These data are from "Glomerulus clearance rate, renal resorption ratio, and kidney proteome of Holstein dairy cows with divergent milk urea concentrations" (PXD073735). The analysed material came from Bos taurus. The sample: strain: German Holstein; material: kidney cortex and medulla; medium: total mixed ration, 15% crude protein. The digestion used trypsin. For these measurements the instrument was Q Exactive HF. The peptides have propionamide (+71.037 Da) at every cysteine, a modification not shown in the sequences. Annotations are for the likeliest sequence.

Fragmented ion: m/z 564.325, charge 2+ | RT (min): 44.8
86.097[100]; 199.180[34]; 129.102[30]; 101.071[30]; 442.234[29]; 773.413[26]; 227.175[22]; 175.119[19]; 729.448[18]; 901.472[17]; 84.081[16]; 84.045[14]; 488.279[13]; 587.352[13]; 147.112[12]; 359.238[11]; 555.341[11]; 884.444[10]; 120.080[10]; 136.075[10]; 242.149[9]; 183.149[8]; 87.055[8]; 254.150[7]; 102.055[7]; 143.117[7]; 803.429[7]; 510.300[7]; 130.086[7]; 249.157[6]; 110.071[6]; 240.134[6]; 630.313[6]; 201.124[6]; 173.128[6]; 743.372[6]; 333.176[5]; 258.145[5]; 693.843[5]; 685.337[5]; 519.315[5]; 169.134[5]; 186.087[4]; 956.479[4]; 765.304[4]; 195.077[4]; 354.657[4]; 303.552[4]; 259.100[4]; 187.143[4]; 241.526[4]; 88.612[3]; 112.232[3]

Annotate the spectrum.
175.119 = y1 | 359.238 = y3 | 488.279 = y4 | 587.352 = y5 | 773.413 = y7 | 901.472 = y8 | 227.175 = b2 | 884.444 = y8-NH3 | 442.234 = y8-H2O(2+) | 199.180 = a2 | 186.087 = internal-QG | 242.149 = internal-LQ | 84.045 = immonium E-H2O | 86.097 = immonium L/I | 101.071 = immonium Q | 102.055 = immonium E

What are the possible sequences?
{"LLQGEVEALR": "99%"}

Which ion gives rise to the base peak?
Assignment for m/z 86.097: immonium L/I, i.e. the immonium ion of leucine or isoleucine.

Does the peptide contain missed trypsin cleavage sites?
None present.

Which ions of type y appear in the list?
y1, y3, y4, y5, y7 and y8.

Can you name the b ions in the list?
b2.